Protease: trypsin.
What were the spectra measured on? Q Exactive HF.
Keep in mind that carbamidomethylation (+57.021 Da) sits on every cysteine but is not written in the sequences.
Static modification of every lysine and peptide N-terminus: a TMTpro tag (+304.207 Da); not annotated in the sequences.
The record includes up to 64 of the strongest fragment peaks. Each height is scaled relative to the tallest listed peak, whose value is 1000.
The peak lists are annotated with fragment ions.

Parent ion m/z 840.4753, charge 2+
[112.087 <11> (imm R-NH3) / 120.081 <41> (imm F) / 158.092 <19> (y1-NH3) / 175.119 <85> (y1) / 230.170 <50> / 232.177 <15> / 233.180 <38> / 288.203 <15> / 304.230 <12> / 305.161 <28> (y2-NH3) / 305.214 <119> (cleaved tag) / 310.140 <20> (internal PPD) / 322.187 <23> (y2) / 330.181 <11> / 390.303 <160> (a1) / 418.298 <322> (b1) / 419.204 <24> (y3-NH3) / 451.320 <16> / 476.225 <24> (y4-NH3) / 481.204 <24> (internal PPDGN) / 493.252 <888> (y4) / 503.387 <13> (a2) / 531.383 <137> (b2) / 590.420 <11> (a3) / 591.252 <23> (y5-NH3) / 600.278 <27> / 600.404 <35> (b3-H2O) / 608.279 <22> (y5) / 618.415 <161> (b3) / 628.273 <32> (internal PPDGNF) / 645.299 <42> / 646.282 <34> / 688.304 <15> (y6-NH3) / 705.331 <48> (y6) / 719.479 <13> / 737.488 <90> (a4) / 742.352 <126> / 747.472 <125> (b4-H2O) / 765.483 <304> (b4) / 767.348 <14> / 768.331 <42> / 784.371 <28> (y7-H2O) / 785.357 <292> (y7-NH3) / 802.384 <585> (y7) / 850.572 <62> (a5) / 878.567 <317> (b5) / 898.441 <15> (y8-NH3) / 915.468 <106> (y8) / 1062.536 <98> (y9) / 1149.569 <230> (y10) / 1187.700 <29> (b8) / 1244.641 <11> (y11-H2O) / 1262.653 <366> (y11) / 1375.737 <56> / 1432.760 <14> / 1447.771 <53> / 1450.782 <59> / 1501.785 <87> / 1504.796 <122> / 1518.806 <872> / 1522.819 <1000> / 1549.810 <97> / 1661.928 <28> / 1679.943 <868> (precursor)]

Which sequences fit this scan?
ILSFIPPDGNFR
Match probability: 99%

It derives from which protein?
AP-3 complex subunit mu-2 (Ap3m2, P53678), residues 247 to 258.